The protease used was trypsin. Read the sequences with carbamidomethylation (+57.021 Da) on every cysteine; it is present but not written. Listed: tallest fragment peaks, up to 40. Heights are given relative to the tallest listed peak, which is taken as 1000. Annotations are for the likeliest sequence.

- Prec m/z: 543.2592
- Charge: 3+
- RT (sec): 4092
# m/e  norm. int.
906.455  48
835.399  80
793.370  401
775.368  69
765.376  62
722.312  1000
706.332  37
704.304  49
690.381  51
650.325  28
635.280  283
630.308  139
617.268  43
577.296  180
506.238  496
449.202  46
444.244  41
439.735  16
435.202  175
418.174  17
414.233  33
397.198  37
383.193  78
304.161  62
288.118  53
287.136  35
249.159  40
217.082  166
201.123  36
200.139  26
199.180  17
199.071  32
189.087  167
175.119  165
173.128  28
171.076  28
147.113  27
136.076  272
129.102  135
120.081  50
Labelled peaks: 722.312 y6 | 506.238 y4 | 793.370 b7 | 635.280 y5 | 136.076 immonium Y | 435.202 y3 | 189.087 a2 | 217.082 b2 | 175.119 y1 | 630.308 b6 | 835.399 y7 | 775.368 b7-H2O | 765.376 a7 | 304.161 y2 | 288.118 SEA internal | 704.304 y6-H2O | 906.455 b8 | 449.202 VGEY internal | 617.268 y5-H2O | 444.244 b4 | 201.123 IS internal | 287.136 y2-NH3 | 414.233 EKVG internal | 199.071 b2-H2O | 173.128 IS-CO internal | 418.174 y3-NH3
Best hit: SEKVGEYISEAMER, 0.99
Chemical formula: C68H110N18O26S
Error: -0.1 ppm
Explained intensity: 84%
Measured neutral mass: 1626.756 Da
Order not fixed by the main ion series: S1-E2, K3-V4, G5-E6